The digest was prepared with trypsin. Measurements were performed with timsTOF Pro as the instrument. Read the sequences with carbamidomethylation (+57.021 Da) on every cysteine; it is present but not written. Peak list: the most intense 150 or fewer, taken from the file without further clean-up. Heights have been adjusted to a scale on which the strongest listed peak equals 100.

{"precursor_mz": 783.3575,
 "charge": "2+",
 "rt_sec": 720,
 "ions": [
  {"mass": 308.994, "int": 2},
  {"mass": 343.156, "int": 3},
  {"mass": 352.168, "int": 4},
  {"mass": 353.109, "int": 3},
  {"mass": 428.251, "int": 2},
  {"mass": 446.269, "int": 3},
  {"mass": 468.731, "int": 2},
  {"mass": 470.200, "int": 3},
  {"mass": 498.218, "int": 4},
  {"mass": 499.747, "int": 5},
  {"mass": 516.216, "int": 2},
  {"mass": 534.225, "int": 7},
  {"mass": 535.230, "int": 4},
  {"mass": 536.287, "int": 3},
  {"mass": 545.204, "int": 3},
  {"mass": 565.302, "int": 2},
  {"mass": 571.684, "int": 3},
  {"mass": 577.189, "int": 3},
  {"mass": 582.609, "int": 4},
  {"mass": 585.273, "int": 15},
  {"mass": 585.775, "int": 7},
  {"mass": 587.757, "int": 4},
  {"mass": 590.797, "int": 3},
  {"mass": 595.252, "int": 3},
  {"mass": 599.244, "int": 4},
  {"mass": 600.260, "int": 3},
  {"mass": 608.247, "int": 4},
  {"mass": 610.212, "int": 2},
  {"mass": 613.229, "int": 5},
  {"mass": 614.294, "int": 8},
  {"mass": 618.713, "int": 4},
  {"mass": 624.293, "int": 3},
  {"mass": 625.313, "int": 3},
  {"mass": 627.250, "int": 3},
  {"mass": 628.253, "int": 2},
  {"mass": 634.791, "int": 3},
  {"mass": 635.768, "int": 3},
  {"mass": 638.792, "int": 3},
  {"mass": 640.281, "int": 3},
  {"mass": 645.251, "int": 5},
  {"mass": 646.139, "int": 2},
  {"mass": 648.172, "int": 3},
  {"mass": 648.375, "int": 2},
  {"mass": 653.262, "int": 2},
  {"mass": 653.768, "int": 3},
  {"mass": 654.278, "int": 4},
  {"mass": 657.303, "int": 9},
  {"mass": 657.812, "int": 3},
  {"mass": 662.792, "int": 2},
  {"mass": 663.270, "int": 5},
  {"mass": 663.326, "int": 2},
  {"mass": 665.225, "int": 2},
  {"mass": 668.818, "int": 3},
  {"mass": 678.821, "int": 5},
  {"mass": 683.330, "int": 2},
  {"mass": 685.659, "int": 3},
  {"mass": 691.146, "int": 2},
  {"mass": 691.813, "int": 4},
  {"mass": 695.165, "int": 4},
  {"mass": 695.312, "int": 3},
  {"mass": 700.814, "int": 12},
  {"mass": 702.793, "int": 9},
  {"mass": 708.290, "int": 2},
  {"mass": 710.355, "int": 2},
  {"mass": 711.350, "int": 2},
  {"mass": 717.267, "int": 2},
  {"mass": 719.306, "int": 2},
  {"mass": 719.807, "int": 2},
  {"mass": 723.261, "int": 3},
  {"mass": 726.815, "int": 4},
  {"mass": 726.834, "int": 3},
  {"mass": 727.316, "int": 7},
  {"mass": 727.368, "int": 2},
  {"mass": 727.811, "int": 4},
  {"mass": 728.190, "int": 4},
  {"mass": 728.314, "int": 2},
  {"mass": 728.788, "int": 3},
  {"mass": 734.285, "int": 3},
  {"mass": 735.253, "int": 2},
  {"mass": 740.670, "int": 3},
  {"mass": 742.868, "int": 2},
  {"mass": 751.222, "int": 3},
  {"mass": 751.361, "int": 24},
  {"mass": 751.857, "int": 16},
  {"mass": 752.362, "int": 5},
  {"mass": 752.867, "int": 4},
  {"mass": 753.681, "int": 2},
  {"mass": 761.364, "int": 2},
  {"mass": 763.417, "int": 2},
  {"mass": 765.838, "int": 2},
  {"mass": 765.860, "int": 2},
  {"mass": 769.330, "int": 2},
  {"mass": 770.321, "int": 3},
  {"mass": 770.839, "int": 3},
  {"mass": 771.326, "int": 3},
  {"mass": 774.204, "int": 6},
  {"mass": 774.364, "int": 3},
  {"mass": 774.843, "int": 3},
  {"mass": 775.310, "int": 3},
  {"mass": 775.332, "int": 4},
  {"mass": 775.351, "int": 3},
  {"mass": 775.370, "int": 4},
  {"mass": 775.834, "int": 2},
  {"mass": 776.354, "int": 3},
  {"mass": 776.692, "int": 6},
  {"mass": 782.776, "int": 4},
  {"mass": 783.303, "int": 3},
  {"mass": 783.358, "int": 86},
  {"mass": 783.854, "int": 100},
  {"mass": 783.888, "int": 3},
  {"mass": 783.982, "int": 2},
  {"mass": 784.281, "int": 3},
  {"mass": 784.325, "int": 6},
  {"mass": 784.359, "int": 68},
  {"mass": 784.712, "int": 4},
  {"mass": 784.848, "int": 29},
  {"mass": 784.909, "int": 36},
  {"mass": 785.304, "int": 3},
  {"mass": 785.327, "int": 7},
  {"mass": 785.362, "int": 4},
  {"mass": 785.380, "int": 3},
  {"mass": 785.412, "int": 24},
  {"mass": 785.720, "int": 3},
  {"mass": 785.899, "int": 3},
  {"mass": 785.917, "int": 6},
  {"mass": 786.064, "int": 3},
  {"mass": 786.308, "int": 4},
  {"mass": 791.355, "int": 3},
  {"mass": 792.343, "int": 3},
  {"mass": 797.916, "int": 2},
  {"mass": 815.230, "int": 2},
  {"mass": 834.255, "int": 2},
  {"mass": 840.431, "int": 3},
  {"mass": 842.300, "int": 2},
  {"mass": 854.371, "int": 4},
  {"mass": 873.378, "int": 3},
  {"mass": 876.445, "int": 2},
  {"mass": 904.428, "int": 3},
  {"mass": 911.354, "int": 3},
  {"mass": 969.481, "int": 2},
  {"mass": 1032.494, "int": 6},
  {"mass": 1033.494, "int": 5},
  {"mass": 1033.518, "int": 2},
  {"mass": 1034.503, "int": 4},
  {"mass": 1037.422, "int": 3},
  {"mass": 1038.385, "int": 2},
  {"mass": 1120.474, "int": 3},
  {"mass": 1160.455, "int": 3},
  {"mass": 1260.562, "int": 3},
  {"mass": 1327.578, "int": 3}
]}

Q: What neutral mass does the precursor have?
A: Evaluating 2 × (m/z − 1.00728) gives 1564.700 Da.

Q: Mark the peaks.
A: [(534.225, "y5"), (775.370, "y7"), (1037.422, "y9"), (726.834, "y13++"), (428.251, "b4"), (791.355, "b7"), (904.428, "b8"), (1032.494, "b9"), (585.273, "b10++"), (657.303, "b12++"), (700.814, "b13++"), (516.216, "y5-H2O"), (645.251, "y6-NH3"), (873.378, "y8-NH3"), (1120.474, "y10-H2O"), (653.768, "y12-H2O++"), (840.431, "b8-CH4SO"), (691.813, "b13-H2O++"), (876.445, "a8"), (751.361, "parent-CH4SO++"), (774.364, "parent-H2O++"), (774.843, "parent-NH3++"), (783.358, "parent++"), (535.230, "y5 M+1"), (585.775, "b10++ M+1"), (751.857, "parent-CH4SO++ M+1"), (752.362, "parent-CH4SO++ M+2"), (752.867, "parent-CH4SO++ M+3"), (775.351, "parent-NH3++ M+1"), (783.854, "parent++ M+1"), (1033.494, "b9 M+1"), (1034.503, "b9 M+2")]

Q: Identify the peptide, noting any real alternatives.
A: LKGETM[+15.9949]DLQHGSSF [confident, 99%]

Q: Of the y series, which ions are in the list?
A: y5, y7, y9 and y13.

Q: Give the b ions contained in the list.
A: b4, b7, b8, b9, b10, b12 and b13.